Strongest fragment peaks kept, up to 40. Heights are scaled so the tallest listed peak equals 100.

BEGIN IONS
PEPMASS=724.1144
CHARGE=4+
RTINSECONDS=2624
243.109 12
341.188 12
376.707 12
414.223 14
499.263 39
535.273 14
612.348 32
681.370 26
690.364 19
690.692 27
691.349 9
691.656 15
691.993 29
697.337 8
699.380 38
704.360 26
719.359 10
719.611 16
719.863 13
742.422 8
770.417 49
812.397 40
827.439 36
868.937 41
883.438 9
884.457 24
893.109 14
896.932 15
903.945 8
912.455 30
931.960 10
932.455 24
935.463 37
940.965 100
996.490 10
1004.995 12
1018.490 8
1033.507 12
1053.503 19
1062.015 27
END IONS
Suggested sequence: RVQDLSAGGQGSLTDSGPERRPEGPGAQA (high, 90%)
Molecular formula: C117H193N41O45
Precursor error: +7.3 ppm
Source protein: Alpha-taxilin (TXLNA, P40222)
Location: 484-512
Taxon: Homo sapiens
Observed mass: 2892.428 Da
Stretches of unproven order: R1-D4, Q10-G11, S12-Q28
Marked peaks:
243.109,internal GGQ
341.188,b6-H2O²⁺
376.707,b7-H2O²⁺
414.223,b8²⁺
499.263,b4
535.273,b11²⁺
612.348,b5
681.370,b6-H2O
699.380,b6
719.611,parent-H2O⁴⁺
719.863,parent-H2O⁴⁺ isotope
742.422,a7
770.417,b7
827.439,b8
884.457,b9
903.945,y18-H2O²⁺
932.455,y19-H2O²⁺
935.463,b28³⁺
996.490,y20-H2O²⁺
1053.503,y22-H2O²⁺

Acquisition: The specimen is from Homo sapiens. Conditions of this sample: strain: U2OS; material: cells; time: 2 h; extract: TiO2 phosphopeptide enrichment; method: SILAC; Q Exactive; fraction: TiO2 round 2, SCX fraction 05. Peptides were fragmented with HCD.